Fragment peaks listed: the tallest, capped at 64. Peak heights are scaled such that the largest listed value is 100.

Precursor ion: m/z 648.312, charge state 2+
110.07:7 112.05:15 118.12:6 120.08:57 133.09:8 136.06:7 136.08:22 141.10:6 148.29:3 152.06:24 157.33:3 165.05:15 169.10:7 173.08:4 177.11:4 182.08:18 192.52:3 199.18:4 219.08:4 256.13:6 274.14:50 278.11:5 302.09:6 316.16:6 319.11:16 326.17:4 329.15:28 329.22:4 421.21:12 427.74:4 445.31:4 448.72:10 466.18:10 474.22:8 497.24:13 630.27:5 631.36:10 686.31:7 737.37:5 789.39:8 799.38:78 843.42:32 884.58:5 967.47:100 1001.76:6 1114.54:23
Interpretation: KTEDPDLPAFY
Estimated confidence: 0.99
Modifications: none
Elemental formula: C60H86N12O20
Monoisotopic mass: 1294.6081 Da
Matched intensity: 57%
Bond coverage: 6 of 10
Species: Homo sapiens
Residues the ladder does not order: K1-D4, P5-D6
Peak assignments:
y1: 182.08
y2: 329.15
y4: 497.24
b4: 474.22
b6: 686.31
b7: 799.38
b8²⁺: 448.72
b9: 967.47
b10: 1114.54
int. PA-CO: 141.10
int. PA: 169.10
int. PAF: 316.16
int. PDL: 326.17
imm F: 120.08
imm Y: 136.08

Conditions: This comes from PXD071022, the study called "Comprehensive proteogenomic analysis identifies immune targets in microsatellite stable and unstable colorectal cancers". Biological source: Homo sapiens. Sample details: material: primary tumor tissue (rectum); clinical group: rectum adenocarcinoma; extract: HLA class I peptides (W6/32 immunoprecipitation). Digestion enzyme: none used. The mass spectrometer was Orbitrap Ascend.